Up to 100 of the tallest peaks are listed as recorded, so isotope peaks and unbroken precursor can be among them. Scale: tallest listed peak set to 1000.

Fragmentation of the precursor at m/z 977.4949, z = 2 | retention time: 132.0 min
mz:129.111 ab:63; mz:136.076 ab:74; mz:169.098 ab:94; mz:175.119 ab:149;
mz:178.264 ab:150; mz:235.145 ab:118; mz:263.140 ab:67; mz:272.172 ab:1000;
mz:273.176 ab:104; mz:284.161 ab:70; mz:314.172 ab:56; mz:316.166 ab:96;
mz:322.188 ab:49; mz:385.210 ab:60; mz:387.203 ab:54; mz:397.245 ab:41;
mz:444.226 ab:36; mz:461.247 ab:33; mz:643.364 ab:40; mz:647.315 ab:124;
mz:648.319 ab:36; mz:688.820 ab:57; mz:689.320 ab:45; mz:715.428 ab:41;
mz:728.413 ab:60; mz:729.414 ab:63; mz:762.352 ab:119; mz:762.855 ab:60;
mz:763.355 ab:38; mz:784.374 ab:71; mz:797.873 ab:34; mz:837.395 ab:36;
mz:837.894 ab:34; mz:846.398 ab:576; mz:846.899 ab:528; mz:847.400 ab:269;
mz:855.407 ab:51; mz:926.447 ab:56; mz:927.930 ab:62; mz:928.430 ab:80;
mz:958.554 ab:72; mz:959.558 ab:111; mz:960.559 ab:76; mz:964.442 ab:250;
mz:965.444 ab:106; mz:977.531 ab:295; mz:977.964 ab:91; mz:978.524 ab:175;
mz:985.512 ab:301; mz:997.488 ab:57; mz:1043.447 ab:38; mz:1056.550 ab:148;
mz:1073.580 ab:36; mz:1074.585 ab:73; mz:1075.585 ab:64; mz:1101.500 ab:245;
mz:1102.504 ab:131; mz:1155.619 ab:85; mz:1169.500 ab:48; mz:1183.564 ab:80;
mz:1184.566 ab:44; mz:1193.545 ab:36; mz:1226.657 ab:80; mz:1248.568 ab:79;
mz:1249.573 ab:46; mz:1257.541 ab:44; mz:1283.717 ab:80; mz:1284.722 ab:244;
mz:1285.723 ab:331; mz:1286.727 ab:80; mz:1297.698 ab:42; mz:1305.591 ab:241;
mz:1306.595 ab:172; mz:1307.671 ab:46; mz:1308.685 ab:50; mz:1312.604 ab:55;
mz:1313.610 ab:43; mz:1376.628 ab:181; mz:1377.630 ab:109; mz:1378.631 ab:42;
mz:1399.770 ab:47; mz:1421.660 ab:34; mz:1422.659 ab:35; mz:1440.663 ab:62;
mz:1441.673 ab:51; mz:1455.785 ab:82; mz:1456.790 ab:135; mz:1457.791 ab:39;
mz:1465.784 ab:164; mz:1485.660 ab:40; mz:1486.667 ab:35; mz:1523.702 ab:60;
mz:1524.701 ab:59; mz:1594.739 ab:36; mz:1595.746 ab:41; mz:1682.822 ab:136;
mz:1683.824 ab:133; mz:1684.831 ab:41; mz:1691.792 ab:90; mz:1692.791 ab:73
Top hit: LTSLVQEWAAAHPYDPR, very strong, 99%
PTMs: none
Chemical formula: C89H132N24O26
Intensity explained: 25%
Backbone bonds with an ion: 11 of 16
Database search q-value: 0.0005
Source protein: Probable molecular chaperone protein, DnaJ family (RHE_PB00097, Q2K225)
Taxon: Rhizobium etli
Observed mass: 1952.975 Da
Order not fixed by the main ion series: L1-V5, P13-Y14
Interpreted peaks: y2 272.172, y1 175.119, b15 1682.822, b15+i 1683.824, y5 647.315, y2+i 273.176, y10 1183.564, immonium Y 136.076, y6 784.374, b3-18 284.161, y12 1440.663, y9 997.488, y8 926.447, y11 1312.604, y3 387.203, y7 855.407, y12+i 1441.673, b12+i 1308.685, b12 1307.671, y10+i 1184.566, y11+i 1313.610, b15+2i 1684.831, b4-18 397.245, y5+i 648.319, y7-18 837.395, y12-18 1422.659
Further peaks fit a co-eluting peptide: VYPAFAGFHGMEETIER/2 at m/z 977.46, with b2 263.140, y8 964.442, y9 1101.500, y10 1248.568, y11 1305.591, y12 1376.628, y13 1523.702, y14 1594.739, y15 1691.792

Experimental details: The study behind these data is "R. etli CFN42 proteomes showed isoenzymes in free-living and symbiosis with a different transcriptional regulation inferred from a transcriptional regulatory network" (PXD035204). Derived from Rhizobium etli CFN 42. The protease used was trypsin. The mass spectrometer used was LTQ, with HCD as the fragmentation method.